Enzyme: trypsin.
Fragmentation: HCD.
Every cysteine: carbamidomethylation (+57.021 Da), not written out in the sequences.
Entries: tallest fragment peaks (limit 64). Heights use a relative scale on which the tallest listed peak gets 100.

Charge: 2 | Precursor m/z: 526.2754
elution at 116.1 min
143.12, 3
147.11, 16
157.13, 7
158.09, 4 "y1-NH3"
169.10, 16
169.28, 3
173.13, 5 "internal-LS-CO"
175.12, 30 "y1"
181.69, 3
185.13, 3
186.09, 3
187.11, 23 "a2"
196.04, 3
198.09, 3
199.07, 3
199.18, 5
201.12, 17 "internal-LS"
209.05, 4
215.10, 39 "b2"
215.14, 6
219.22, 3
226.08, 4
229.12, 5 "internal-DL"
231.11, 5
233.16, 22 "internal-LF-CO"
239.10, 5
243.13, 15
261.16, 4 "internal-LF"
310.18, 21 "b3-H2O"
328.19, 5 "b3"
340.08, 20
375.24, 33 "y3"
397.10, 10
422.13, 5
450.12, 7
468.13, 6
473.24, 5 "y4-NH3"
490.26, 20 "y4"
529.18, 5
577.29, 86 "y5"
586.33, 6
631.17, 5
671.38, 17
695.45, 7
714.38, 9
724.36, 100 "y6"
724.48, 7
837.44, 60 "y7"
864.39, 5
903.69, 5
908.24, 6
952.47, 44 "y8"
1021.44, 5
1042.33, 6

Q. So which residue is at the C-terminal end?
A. Arginine (R)

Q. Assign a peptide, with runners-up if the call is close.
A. VDLFSDLSR
Estimated probability: 0.99

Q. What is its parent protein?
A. Zinc-regulated TonB-dependent outer membrane receptor (B9G79_02605, A0A1Z3N4Y1, Bdellovibrio bacteriovorus), residues 276 to 284.